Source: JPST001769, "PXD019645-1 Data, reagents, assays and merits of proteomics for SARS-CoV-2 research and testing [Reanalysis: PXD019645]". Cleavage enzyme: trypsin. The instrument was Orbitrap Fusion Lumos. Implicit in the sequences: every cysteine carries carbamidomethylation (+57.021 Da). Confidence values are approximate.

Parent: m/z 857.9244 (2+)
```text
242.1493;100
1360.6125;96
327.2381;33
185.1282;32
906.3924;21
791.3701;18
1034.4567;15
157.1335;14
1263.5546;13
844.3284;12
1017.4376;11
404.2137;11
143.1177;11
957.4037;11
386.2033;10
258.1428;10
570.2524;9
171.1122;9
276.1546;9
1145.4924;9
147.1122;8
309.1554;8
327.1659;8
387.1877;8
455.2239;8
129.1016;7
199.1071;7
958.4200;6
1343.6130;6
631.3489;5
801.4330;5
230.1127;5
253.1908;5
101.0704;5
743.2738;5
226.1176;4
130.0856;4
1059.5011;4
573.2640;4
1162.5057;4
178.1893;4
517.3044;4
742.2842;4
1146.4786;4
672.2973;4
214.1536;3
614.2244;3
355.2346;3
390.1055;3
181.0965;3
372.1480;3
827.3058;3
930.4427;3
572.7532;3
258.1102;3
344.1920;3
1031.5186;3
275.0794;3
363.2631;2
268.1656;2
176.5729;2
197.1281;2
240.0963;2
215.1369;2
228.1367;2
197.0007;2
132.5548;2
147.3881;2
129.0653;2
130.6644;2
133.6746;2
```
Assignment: LAGLPTQQDCNIQEK [confident]
Error: -0.8 ppm
Cleavages seen: 11 of 14
Measured neutral mass: 1713.834 Da
Residues the ladder does not order: L1-A2, C10-I12
Explained peaks: 242.1493 b3 | 1360.6125 y11 | 327.2381 a4 | 185.1282 b2 | 906.3924 y7 | 791.3701 y6 | 1034.4567 y8 | 157.1335 a2 | 1263.5546 y10 | 1017.4376 y8-17 | 404.2137 y3 | 143.1177 int. GL-28 | 386.2033 y3-18 | 258.1428 y2-18 | 570.2524 int. PTQQD | 171.1122 int. GL | 276.1546 y2 | 1145.4924 y9-17 | 147.1122 y1 | 309.1554 int. PTQ-18 | 327.1659 int. PTQ | 387.1877 y3-17 | 455.2239 int. PTQQ | 129.1016 y1-18 | 199.1071 int. PT | 230.1127 int. TQ | 101.0704 Imm-Q | 130.0856 y1-17 | 1162.5057 y9 | 672.2973 y11-17^2 | 214.1536 a3 | 355.2346 b4 | 390.1055 int. DCN | 181.0965 int. PT-18 | 372.1480 int. QQD | 572.7532 y9-18^2 | 258.1102 int. QE | 275.0794 int. CN | 268.1656 int. GLP | 240.0963 int. QE-18 | 129.0653 int. AG